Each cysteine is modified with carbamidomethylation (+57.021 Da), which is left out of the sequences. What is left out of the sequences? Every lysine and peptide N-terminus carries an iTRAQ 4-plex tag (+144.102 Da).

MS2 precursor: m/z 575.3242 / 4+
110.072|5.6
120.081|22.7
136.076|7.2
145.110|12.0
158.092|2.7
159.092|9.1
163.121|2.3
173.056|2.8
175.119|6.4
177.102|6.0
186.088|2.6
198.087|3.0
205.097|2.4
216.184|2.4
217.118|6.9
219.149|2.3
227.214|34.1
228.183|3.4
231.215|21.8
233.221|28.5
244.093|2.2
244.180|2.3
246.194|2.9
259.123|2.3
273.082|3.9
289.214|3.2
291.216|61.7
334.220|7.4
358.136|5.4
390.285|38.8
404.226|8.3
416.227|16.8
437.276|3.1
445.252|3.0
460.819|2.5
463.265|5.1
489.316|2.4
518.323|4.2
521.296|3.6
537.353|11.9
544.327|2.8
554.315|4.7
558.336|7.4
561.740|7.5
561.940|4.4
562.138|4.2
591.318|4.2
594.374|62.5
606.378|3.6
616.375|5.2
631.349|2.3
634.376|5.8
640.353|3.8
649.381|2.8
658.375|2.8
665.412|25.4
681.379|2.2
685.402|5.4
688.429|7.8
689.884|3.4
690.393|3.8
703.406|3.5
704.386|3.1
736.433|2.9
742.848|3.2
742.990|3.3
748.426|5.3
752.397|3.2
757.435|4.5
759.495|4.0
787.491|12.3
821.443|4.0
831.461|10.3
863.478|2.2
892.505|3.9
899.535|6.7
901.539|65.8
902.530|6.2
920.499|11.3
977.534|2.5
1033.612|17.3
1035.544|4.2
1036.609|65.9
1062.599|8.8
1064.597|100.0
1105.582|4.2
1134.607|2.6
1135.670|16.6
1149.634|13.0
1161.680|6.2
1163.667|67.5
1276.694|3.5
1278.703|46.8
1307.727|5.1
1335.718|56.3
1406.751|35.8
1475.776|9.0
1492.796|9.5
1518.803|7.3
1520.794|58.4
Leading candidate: VGDKVNYVN[+0.9840]GANIAGFVK
Confidence: 95%
Competing matches: none
PTMs: deamidation on N9 | Elemental formula: C96[13C]9H168N25[15N]3O29 | Theoretical neutral mass: 2297.2745 Da | Precursor mass error: -3.0 ppm | Share of listed intensity explained: 68% | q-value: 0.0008 | Measured neutral mass: 2297.268 Da | Residues whose order the peaks leave open: G2-D3
Marked peaks: immonium F (120.081), immonium Y (136.076), cleaved tag (145.110), AN-CO internal (158.092), GD internal (173.056), GF-CO internal (177.102), AN internal (186.088), GF internal (205.097), a1 (216.184), N[+0.9840]GA internal (244.093), b1 (244.180), y1 (291.216), N[+0.9840]GAN internal (358.136), y2 (390.285), b3 (416.227), GDK internal (445.252), y3 (537.353), y4 (594.374), KVNY internal (649.381), y5 (665.412), b4 (688.429), b12-NH3++ (752.397), a5 (759.495), b5 (787.491), b6 (901.539), a7 (1036.609), b7 (1064.597), a8 (1135.670), b8 (1163.667), b9 (1278.703), a10 (1307.727), b10 (1335.718), b11 (1406.751), a12 (1492.796), b12 (1520.794)

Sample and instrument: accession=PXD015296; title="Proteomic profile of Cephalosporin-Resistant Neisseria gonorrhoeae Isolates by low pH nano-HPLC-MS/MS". Taxonomy: Neisseria gonorrhoeae. Recorded for this sample: material: cells; medium: GC agar; time: 20 h growth; extract: whole-cell lysate, tryptic peptides; itraq channels: reference strain ATCC 49226 (114) and three cephalosporin-resistant clinical isolates (115, 116, 117). Proteins were proteolysed with trypsin. Recorded on Q Exactive.